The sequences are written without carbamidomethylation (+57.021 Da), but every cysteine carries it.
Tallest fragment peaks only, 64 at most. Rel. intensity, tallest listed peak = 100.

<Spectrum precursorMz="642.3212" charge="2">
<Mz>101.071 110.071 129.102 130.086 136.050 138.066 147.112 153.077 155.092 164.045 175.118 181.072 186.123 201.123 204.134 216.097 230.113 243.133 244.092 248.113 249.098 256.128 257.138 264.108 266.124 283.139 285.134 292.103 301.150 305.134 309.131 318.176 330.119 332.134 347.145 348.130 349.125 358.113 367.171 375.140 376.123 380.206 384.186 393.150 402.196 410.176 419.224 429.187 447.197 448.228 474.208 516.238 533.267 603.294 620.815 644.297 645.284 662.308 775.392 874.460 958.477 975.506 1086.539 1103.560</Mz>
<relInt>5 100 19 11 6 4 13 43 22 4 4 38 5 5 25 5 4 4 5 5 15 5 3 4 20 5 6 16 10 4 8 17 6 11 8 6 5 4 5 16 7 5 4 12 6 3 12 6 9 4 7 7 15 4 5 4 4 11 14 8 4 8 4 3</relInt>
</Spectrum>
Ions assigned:
| m/z | ion |
|---|---|
| 147.112 | y1 +K |
| 204.134 | y2 +G |
| 318.176 | y3 +N |
| 419.224 | y4 +T |
| 533.267 | y5 +N |
| 662.308 | y6 +E |
| 775.392 | y7 +L |
| 874.460 | y8 +V |
| 975.506 | y9 +T |
| 1103.560 | y10 +Q |
| 181.072 | b1 +(carb)-H |
| 309.131 | b2 +Q |
| 410.176 | b3 +T |
| 129.102 | y1-H2O |
| 130.086 | y1-NH3 |
| 186.123 | y2-H2O |
| 301.150 | y3-NH3 |
| 402.196 | y4-NH3 |
| 516.238 | y5-NH3 |
| 644.297 | y6-H2O |
| 645.284 | y6-NH3 |
| 958.477 | y9-NH3 |
| 1086.539 | y10-NH3 |
| 292.103 | b2-NH3 |
| 393.150 | b3-NH3 |
| 153.077 | a1 |
| 201.123 | internal-TV |
| 216.097 | internal-NT |
| 230.113 | internal-QT |
| 243.133 | internal-LE |
| 244.092 | internal-EN |
| 101.071 | imm. Q |
| 110.071 | imm. H |
Possible peptides:
1. (carb)-HQTVLENTNGK [0.90]
Mods: carbamylation on the N-terminus
Molecular formula: C52H86N18O20
Mass error: +1.0 ppm
Backbone bonds with an ion: 10 of 10
Measured neutral mass: 1282.628 Da
Order not shown by the fragments: none

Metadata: The sample was sourced from Rattus norvegicus. Conditions of this sample: method: nanoLC-MS/MS, data-dependent acquisition, label-free. Digestion of the proteins employed trypsin.